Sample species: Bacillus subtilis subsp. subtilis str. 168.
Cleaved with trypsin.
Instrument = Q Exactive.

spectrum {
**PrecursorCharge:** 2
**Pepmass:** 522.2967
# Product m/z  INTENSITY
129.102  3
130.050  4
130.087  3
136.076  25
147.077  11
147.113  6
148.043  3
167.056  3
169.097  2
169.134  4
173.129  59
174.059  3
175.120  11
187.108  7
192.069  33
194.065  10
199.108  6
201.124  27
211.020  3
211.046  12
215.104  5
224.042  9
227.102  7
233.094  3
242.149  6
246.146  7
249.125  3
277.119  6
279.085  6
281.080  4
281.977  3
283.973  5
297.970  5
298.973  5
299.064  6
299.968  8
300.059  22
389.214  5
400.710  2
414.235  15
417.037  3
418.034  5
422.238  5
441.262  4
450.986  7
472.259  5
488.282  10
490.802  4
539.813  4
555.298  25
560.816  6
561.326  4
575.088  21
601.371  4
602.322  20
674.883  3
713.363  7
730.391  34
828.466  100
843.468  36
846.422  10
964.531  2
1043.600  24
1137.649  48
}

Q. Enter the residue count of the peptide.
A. Length: 10 residues.

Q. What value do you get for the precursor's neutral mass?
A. 1042.579 Da, i.e. (m/z − 1.00728) × 2.

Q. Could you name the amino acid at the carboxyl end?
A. Lysine (K)

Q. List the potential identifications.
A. {"SIIQNVNGAK": 0.99}

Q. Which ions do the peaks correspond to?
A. 147.113 = y1 | 389.214 = y4 | 488.282 = y5 | 602.322 = y6 | 730.391 = y7 | 843.468 = y8 | 422.238 = y8 2+ | 201.124 = b2 | 129.102 = y1-H2O | 130.087 = y1-NH3 | 713.363 = y7-NH3 | 173.129 = a2

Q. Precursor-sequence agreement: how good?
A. m/z (calc) = 522.2958; error = +1.7 ppm.

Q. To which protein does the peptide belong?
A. Uncharacterized RNA methyltransferase YfjO (yfjO, O31545), residues 251 to 260.